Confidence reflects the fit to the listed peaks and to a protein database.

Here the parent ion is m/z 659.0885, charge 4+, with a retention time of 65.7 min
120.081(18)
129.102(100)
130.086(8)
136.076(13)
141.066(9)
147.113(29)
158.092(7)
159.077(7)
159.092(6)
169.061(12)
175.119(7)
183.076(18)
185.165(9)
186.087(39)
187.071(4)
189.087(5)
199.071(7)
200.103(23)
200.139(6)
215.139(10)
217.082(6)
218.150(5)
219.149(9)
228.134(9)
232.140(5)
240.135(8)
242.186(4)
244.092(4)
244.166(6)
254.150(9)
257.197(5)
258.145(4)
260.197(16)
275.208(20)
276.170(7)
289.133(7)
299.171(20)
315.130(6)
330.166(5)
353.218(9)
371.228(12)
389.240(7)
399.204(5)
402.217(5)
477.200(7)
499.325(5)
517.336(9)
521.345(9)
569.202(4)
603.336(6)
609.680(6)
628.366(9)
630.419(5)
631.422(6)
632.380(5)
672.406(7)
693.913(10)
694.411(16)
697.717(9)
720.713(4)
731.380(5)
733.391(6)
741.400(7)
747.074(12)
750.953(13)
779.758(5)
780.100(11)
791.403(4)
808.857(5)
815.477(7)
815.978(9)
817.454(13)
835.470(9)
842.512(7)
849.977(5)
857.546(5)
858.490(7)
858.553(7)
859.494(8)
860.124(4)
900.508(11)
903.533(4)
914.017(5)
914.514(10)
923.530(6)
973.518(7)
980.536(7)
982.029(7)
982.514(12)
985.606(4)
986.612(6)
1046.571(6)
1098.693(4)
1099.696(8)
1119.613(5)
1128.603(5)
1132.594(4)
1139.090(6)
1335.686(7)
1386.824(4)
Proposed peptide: AQGTDNSDQSEIC[+57.0215]KLQNIIKELK with an M+1 precursor [highly likely, 90%]
Elemental formula: C109H186N32O41S; Backbone bonds with an ion: 12 of 22; Protein match: Thyroid receptor-interacting protein 11 (TRIP11, Q15643); Taxon: Homo sapiens; Precursor neutral mass: 2632.325 Da (M+1 peak)
Peak annotations:
  129.102 y(1)-H2O
  130.086 y(1)-NH3
  147.113 y(1)
  183.076 b(2)-NH3
  200.103 b(2)
  242.186 y(2)-H2O
  260.197 y(2)
  371.228 y(3)-H2O
  389.240 y(3)
  499.325 y(4)-H2O
  517.336 y(4)
  630.419 y(5)
  631.422 y(5) 13C
  693.913 y(11)²⁺
  694.411 y(11)²⁺ 13C
  720.713 y(18)³⁺
  849.977 y(14)-NH3²⁺
  857.546 y(7)
  858.490 y(14)²⁺
  858.553 y(7) 13C
  985.606 y(8)
  986.612 y(8) 13C
  1098.693 y(9)
  1099.696 y(9) 13C
  1386.824 y(11)
Further peaks fit a co-eluting peptide: ANLVFKEIEKKLEEEGEQFVKK [z=4] - b(2) 186.087, y(2) 275.208, b(3) 299.171, y(4) 521.345, y(7) 835.470, y(11) 1335.686

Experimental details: The biological source of the sample is Homo sapiens. Sample conditions: clinical group: histologically normal; time: fetal; material: ovary; extract: basic reversed-phase peptide fractionation; method: basic reversed-phase fractionation, LTQ Orbitrap Elite; fraction: 18. The proteins had been digested by trypsin. MS2 fragmentation method: HCD.